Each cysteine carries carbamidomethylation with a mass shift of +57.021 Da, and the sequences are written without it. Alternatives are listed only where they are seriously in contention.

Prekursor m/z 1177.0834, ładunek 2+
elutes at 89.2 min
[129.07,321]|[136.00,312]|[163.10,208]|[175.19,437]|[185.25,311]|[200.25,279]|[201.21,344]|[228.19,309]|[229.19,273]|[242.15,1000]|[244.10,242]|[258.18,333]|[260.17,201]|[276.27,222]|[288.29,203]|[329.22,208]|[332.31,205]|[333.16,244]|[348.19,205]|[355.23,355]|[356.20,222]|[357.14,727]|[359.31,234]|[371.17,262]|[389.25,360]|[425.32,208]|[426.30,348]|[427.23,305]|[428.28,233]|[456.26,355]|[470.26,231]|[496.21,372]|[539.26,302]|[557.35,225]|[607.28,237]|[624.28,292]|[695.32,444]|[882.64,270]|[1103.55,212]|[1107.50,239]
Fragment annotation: 276.27 (y2 +EK); 333.16 (y3 +G); 496.21 (y4 +Y); 624.28 (y5 +Q); 695.32 (y6 +A); 1107.50 (y10); 242.15 (b2 +LQ); 355.23 (b3 +I); 129.07 (y1-H2O); 607.28 (y5-NH3); 1103.55 (a10); 136.00 (Y immonium)
Interpretation: LQIPMQVYSADGELIAQYGEK
How sure: good
Molecular formula: C105H165N25O34S | Calculated monoisotopic mass: 2352.1671 Da | Precursor error: -6.3 ppm | Intensity explained: 35% | Bonds covered: 8 of 20 | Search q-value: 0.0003 | Stretches of unproven order: L1-Q2, P4-D11, G12-I15, E20-K21

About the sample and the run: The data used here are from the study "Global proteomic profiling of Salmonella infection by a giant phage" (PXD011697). Sample details: organism: Salmonella enterica serovar Typhimurium; material: cells; medium: M9CA medium with glucose. The protease used was trypsin. The mass spectrometer was Orbitrap Fusion Lumos. Fragments were measured at unit resolution, so match them within 0.5 m/z.